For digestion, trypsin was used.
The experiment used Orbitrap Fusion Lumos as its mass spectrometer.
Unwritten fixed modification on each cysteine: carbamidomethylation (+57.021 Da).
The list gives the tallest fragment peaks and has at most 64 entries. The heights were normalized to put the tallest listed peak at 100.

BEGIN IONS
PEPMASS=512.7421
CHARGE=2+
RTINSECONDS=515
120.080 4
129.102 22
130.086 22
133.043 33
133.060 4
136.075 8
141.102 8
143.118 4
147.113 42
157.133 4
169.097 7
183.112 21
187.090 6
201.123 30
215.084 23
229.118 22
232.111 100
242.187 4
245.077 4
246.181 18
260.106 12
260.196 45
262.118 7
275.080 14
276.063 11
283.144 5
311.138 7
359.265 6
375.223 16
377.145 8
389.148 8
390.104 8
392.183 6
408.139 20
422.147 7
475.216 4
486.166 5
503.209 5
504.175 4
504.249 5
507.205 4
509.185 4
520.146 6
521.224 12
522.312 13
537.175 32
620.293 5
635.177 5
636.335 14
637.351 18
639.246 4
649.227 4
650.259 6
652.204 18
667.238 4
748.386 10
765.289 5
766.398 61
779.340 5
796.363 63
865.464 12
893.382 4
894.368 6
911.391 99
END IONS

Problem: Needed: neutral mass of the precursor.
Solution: (m/z − 1.00728) × 2 = 1023.470 Da.

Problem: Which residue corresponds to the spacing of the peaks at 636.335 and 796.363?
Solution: Observed 160.028, residue mass 160.031, matched to cysteine (C) with carbamidomethylation.

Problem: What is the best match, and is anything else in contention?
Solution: LDCNFDIK
P(correct): 99%

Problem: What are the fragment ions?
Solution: 911.391: y7; 796.363: y6; 260.196: y2; 147.113: y1; 133.043: imm(C(cam)); 537.175: int(DCNF); 201.123: a2; 129.102: y1-18; 130.086: y1-17; 229.118: b2; 375.223: y3; 636.335: y5; 390.104: int(DCN); 377.145: int(NFD); 389.148: b3; 422.147: int(CNF); 650.259: b5; 894.368: y7-17; 779.340: y6-17; 486.166: b4-17; 765.289: b6; 893.382: y7-18; 120.080: imm(F); 242.187: y2-18

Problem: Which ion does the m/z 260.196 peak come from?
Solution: m/z 260.196 is assigned as y2, that is, the last 2 residues (IK), charge 1+.

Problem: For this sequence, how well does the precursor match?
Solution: Since the calculated m/z is 512.7420, the error works out to +0.1 ppm.

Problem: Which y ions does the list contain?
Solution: y1, y2, y3, y5, y6 and y7.

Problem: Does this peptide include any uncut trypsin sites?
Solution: It has none.